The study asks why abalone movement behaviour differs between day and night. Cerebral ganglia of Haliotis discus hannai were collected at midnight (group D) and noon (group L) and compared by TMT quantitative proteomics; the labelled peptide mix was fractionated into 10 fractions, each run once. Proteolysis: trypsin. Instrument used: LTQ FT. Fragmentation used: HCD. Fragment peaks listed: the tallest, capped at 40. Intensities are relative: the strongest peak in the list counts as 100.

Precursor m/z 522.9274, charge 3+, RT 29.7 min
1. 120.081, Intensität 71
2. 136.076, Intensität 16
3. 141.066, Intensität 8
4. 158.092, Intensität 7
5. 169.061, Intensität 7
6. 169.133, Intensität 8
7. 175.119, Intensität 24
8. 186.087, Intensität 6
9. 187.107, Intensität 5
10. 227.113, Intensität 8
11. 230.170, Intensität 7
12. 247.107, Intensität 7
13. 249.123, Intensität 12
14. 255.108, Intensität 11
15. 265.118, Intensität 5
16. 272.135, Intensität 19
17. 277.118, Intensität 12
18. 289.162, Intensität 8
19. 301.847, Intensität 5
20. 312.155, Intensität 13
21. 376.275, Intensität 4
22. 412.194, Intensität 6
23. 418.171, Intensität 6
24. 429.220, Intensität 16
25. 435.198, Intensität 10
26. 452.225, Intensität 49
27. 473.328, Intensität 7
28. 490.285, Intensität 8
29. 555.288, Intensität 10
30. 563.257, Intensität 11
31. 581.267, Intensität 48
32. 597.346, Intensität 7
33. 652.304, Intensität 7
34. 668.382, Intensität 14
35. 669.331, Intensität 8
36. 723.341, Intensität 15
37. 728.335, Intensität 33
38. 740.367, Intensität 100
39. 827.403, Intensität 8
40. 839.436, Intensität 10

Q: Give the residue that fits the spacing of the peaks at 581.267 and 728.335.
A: Gap: 147.068 | Match: phenylalanine (F) | Residue mass: 147.068

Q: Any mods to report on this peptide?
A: No reportable modification.

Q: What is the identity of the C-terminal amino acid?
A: Arginine (R)

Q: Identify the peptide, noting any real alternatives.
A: ANSRPVDVFEYNR (prob. 0.99)

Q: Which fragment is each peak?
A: y1+ at 175.119; y2+ at 289.162; y3+ at 452.225; y4+ at 581.267; y5+ at 728.335; y6+ at 827.403; b2+ at 186.087; b4+ at 429.220; b7+ at 740.367; b8+ at 839.436; y2-NH3+ at 272.135; y3-NH3+ at 435.198; y4-H2O+ at 563.257; b2-NH3+ at 169.061; b3-H2O+ at 255.108; b4-NH3+ at 412.194; b7-NH3+ at 723.341; a2+ at 158.092; FE-CO internal at 249.123; FE internal at 277.118; PVD internal at 312.155; imm(F) at 120.081; imm(Y) at 136.076

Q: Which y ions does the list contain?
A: y1, y2, y3, y4, y5 and y6.

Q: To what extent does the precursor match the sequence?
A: Taking 522.9268 as the calculated m/z, the error equals +1.1 ppm.